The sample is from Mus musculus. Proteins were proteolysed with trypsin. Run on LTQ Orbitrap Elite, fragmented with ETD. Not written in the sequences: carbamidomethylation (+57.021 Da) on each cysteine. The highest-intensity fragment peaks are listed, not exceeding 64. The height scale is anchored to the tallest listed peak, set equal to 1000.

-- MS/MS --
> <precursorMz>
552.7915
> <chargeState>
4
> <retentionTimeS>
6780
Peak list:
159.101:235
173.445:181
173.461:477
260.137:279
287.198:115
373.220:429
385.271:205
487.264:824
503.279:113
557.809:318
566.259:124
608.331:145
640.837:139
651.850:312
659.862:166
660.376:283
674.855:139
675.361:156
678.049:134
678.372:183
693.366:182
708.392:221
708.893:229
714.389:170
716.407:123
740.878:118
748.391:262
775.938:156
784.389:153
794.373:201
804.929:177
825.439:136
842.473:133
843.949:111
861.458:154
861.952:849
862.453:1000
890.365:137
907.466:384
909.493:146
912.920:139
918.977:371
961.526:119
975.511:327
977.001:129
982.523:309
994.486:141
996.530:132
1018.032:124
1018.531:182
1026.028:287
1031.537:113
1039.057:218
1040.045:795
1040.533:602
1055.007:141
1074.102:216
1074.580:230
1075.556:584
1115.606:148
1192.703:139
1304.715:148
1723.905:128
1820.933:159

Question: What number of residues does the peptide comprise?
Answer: Residue count: 18.

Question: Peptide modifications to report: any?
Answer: No reportable modification.

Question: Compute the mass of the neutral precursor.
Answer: From (m/z − 1.00728) × 4 we get 2207.137 Da.

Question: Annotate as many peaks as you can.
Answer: 503.279 (y4), 260.137 (z2 +EK), 373.220 (z3 +I), 487.264 (z4 +N), 714.389 (z6 +LN), 861.458 (z7 +F), 557.809 (z9^2 +RP), 608.331 (z10^2 +T), 651.850 (z11^2 +S), 708.392 (z12^2 +I), 843.949 (z14^2 +DR), 1039.057 (z17^2 +NLY), 794.373 (c6), 907.466 (c7 +I), 994.486 (c8 +S), 674.855 (c11^2 +TRP), 748.391 (c12^2 +F), 804.929 (c13^2 +L), 861.952 (c14^2 +N), 918.977 (c15^2 +N), 975.511 (c16^2 +I), 1040.045 (c17^2 +E), 675.361 (c11^2 M+1), 708.893 (z12^2 M+1), 862.453 (c14^2 M+1)

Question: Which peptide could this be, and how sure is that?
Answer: DNLYDRISTRPFLNNIEK
Match confidence: 99%

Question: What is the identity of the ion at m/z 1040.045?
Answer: At m/z 1040.045 the ion is c17^2, which denotes the first 17 residues (DNLYDRISTRPFLNNIE), charge 2+.

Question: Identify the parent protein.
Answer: Phosphoinositide 3-kinase regulatory subunit 4 (Pik3r4, Q8VD65), residues 108 to 125.

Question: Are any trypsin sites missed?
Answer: Cleavage was missed after R6, for a total of 1.

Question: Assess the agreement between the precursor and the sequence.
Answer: Taking 552.7906 as the calculated m/z, the error equals +1.5 ppm.